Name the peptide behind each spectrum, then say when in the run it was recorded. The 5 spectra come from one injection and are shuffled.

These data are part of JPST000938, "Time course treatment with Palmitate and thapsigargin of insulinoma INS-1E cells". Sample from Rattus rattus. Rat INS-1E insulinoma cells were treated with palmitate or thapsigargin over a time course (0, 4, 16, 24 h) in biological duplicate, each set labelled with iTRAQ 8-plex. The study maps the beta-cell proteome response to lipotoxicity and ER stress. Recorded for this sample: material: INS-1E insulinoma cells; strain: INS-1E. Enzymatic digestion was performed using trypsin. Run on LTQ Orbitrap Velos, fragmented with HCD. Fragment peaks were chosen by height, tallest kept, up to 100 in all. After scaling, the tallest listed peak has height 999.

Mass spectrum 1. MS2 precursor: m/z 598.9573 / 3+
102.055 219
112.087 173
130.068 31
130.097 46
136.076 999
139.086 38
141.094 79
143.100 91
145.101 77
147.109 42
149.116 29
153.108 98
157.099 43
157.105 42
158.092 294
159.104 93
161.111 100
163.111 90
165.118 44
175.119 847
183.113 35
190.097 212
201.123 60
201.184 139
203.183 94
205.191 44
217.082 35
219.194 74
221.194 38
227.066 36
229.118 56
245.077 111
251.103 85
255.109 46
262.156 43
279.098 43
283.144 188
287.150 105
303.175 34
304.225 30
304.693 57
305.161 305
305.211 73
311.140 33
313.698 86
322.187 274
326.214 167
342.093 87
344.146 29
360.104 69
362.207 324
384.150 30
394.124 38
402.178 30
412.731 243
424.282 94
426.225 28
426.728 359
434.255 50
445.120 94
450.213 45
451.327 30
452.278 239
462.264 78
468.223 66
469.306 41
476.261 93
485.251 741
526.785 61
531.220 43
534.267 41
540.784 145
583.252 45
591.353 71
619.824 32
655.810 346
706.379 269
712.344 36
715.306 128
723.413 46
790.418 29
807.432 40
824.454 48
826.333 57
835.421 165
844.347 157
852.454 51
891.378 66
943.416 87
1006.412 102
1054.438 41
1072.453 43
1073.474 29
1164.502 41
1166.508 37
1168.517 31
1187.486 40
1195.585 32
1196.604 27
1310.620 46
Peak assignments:
| m/z | ion |
|---|---|
| 175.119 | y1 |
| 322.187 | y2 |
| 485.251 | y3 |
| 715.306 | y5 |
| 844.347 | y6 |
| 943.416 | y7 |
| 1072.453 | y8 |
| 1187.486 | y9 |
| 452.278 | b1 |
| 304.693 | b2²⁺ |
| 723.413 | b3 |
| 362.207 | b3²⁺ |
| 852.454 | b4 |
| 426.728 | b4²⁺ |
| 476.261 | b5²⁺ |
| 540.784 | b6²⁺ |
| 1195.585 | b7 |
| 1310.620 | b8 |
| 655.810 | b8²⁺ |
| 157.105 | y1-H2O |
| 158.092 | y1-NH3 |
| 305.161 | y2-NH3 |
| 468.223 | y3-NH3 |
| 583.252 | y4-NH3 |
| 826.333 | y6-H2O |
| 1054.438 | y8-H2O |
| 591.353 | b2-NH3 |
| 706.379 | b3-NH3 |
| 835.421 | b4-NH3 |
| 424.282 | a1 |
| 824.454 | a4 |
| 201.123 | int. EV-CO |
| 217.082 | int. DE-CO |
| 227.066 | int. DE-H2O |
| 229.118 | int. EV |
| 245.077 | int. DE |
| 251.103 | int. DY-CO |
| 279.098 | int. DY |
| 283.144 | int. YF-CO |
| 311.140 | int. YF |
| 342.093 | int. EDD-H2O |
| 344.146 | int. DEV |
| 360.104 | int. EDD |
| 394.124 | int. DDY |
| 102.055 | E immonium |
| 112.087 | R-NH3 immonium |
| 136.076 | Y immonium |
| 305.211 | cleaved tag |
| 1073.474 | y8 M+1 |
| 1196.604 | b7 M+1 |
Peptide call: (itraq8)-FRDEVEDDYFR (very strong)
Elution time: 46.4 minutes

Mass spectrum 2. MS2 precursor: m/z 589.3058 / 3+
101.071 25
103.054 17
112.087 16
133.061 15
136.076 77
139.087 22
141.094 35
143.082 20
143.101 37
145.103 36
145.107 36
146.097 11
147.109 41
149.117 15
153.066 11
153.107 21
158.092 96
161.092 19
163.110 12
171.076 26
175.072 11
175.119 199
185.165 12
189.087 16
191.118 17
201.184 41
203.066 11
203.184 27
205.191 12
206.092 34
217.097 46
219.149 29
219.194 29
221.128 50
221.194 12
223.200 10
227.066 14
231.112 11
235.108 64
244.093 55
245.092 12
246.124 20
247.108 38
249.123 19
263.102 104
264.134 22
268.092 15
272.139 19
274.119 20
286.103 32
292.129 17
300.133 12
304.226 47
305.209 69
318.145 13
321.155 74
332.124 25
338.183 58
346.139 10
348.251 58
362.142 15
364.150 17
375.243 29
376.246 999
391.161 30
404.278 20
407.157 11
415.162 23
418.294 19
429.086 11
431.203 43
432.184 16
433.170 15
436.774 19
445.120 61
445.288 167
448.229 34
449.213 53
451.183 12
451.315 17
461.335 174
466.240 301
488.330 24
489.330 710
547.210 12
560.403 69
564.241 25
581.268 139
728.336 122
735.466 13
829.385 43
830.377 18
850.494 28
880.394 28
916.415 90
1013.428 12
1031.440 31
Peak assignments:
| m/z | ion |
|---|---|
| 175.119 | y1 |
| 338.183 | y2 |
| 466.240 | y3 |
| 581.268 | y4 |
| 728.336 | y5 |
| 829.385 | y6 |
| 916.415 | y7 |
| 1031.440 | y8 |
| 376.246 | b1 |
| 489.330 | b2 |
| 735.466 | b4 |
| 850.494 | b5 |
| 158.092 | y1-NH3 |
| 321.155 | y2-NH3 |
| 448.229 | y3-H2O |
| 449.213 | y3-NH3 |
| 564.241 | y4-NH3 |
| 1013.428 | y8-H2O |
| 348.251 | a1 |
| 461.335 | a2 |
| 560.403 | a3 |
| 161.092 | int. ST-CO |
| 171.076 | int. ST-H2O |
| 175.072 | int. DS-CO |
| 189.087 | int. ST |
| 203.066 | int. DS |
| 221.128 | int. TF-CO |
| 231.112 | int. TF-H2O |
| 235.108 | int. FD-CO |
| 244.093 | int. DQ |
| 249.123 | int. TF |
| 263.102 | int. FD |
| 264.134 | int. QY-CO |
| 292.129 | int. QY |
| 346.139 | int. TFD-H2O |
| 364.150 | int. TFD |
| 391.161 | int. FDQ |
| 407.157 | int. DQY |
| 451.183 | int. FDST |
| 101.071 | Q immonium |
| 112.087 | R-NH3 immonium |
| 136.076 | Y immonium |
| 305.209 | cleaved tag |
| 245.092 | int. DQ M+1 |
| 830.377 | y6 M+1 |
Peptide call: (itraq8)-ALVFDSTFDQYR (very strong)
Elution time: 55.7 minutes

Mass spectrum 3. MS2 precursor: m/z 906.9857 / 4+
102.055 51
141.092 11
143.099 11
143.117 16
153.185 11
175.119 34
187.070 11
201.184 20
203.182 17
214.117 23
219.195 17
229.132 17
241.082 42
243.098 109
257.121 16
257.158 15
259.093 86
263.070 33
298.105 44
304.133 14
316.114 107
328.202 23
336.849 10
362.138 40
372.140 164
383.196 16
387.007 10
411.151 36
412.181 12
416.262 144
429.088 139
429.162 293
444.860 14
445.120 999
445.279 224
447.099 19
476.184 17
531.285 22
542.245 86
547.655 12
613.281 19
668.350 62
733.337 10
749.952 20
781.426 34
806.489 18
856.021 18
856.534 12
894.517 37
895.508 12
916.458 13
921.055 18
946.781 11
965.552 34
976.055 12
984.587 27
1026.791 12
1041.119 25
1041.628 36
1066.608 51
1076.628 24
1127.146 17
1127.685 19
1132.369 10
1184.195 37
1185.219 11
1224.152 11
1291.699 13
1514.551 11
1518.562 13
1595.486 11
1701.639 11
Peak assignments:
| m/z | ion |
|---|---|
| 175.119 | y1 |
| 416.262 | y4 |
| 531.285 | y5 |
| 668.350 | y6 |
| 781.426 | y7 |
| 894.517 | y8 |
| 965.552 | y9 |
| 1066.608 | y10 |
| 749.952 | y11²⁺ |
| 806.489 | y12²⁺ |
| 856.021 | y13²⁺ |
| 984.587 | y15²⁺ |
| 1041.119 | y16²⁺ |
| 1076.628 | y17²⁺ |
| 1127.146 | y18²⁺ |
| 1184.195 | y19²⁺ |
| 243.098 | b2 |
| 372.140 | b3 |
| 429.162 | b4 |
| 542.245 | b5 |
| 613.281 | b6 |
| 229.132 | y2-NH3 |
| 976.055 | y15-NH3²⁺ |
| 411.151 | b4-H2O |
| 214.117 | int. GGV |
| 257.121 | int. AAGG |
| 298.105 | int. EEG-H2O |
| 304.133 | int. GVM(ox) |
| 316.114 | int. EEG |
| 362.138 | int. VM(ox)D |
| 476.184 | int. M(ox)DVN |
| 102.055 | E immonium |
| 856.534 | y13²⁺ M+1 |
| 895.508 | y8 M+1 |
| 1041.628 | y16²⁺ M+1 |
Peptide call: (ac)-AEEGIAAGGVM(ox)DVNTALQEVLK(itraq8)TALIHDGLAR (very strong)
Elution time: 73.4 minutes

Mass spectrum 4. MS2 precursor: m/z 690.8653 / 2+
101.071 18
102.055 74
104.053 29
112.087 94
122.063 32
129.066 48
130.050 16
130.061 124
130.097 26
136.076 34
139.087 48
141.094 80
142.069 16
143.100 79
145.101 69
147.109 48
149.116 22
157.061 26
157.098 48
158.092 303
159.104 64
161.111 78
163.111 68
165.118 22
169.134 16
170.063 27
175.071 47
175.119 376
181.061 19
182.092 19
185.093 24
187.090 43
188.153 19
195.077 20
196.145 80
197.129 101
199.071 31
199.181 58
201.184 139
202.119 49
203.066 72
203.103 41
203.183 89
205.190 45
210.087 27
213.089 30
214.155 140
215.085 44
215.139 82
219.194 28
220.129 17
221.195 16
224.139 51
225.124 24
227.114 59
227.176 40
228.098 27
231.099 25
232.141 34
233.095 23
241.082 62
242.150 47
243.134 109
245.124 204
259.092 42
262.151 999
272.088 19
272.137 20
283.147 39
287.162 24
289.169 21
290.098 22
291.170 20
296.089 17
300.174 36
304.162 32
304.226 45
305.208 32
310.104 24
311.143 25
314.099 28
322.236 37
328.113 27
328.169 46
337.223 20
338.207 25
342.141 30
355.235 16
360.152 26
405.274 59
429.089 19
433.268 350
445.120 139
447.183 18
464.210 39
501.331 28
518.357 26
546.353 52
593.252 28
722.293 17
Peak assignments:
| m/z | ion |
|---|---|
| 175.119 | y1 |
| 262.151 | y2 |
| 464.210 | y4 |
| 593.252 | y5 |
| 722.293 | y6 |
| 433.268 | b1 |
| 546.353 | b2 |
| 158.092 | y1-NH3 |
| 245.124 | y2-NH3 |
| 360.152 | y3-NH3 |
| 447.183 | y4-NH3 |
| 405.274 | a1 |
| 518.357 | a2 |
| 272.088 | int. SDS-H2O |
| 290.098 | int. SDS |
| 101.071 | Q immonium |
| 102.055 | E immonium |
| 112.087 | R-NH3 immonium |
| 305.208 | cleaved tag |
Peptide call: (itraq8)-QILEESDSR (very strong)
Elution time: 34.0 minutes

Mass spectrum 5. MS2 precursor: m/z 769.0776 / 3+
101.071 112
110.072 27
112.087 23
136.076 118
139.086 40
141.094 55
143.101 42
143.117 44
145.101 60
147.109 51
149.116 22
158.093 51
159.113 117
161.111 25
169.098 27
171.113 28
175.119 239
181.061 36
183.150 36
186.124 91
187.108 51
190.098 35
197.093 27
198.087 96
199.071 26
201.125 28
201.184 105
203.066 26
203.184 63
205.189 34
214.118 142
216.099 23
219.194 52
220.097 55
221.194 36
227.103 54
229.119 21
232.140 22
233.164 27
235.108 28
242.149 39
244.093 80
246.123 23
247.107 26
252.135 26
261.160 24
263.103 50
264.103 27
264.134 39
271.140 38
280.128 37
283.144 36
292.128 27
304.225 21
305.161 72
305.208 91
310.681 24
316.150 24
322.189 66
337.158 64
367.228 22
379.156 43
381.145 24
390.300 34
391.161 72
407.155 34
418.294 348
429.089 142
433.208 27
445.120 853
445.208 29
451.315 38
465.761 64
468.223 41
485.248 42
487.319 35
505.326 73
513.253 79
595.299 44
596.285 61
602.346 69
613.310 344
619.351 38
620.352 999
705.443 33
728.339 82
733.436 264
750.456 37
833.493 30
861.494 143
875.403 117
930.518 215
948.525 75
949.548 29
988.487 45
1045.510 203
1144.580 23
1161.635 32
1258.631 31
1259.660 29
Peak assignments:
| m/z | ion |
|---|---|
| 175.119 | y1 |
| 322.189 | y2 |
| 485.248 | y3 |
| 613.310 | y4 |
| 728.339 | y5 |
| 875.403 | y6 |
| 988.487 | y7 |
| 1045.510 | y8 |
| 1144.580 | y9 |
| 1258.631 | y10 |
| 418.294 | b1 |
| 505.326 | b2 |
| 620.352 | b3 |
| 733.436 | b4 |
| 861.494 | b5 |
| 948.525 | b6 |
| 1161.635 | b8 |
| 158.093 | y1-NH3 |
| 305.161 | y2-NH3 |
| 468.223 | y3-NH3 |
| 595.299 | y4-H2O |
| 596.285 | y4-NH3 |
| 487.319 | b2-H2O |
| 602.346 | b3-H2O |
| 930.518 | b6-H2O |
| 390.300 | a1 |
| 705.443 | a4 |
| 833.493 | a5 |
| 143.117 | int. GL-CO |
| 159.113 | int. SV-CO |
| 169.098 | int. SV-H2O |
| 171.113 | int. GL |
| 186.124 | int. VN-CO |
| 187.108 | int. SV |
| 198.087 | int. QS-H2O |
| 201.125 | int. DL-CO |
| 203.066 | int. SD |
| 214.118 | int. VN |
| 216.099 | int. QS |
| 229.119 | int. DL |
| 233.164 | int. LF-CO |
| 235.108 | int. FD-CO |
| 242.149 | int. LQ |
| 244.093 | int. DQ |
| 261.160 | int. LF |
| 263.103 | int. FD |
| 264.134 | int. QY-CO |
| 271.140 | int. NVG |
| 292.128 | int. QY |
| 316.150 | int. SDL |
| 391.161 | int. FDQ |
| 407.155 | int. DQY |
| 433.208 | int. GLFD |
| 101.071 | Q immonium |
| 112.087 | R-NH3 immonium |
| 136.076 | Y immonium |
| 305.208 | cleaved tag |
Peptide call: (itraq8)-LSDLQSVNVGLFDQYFR (very strong)
Elution time: 65.9 minutes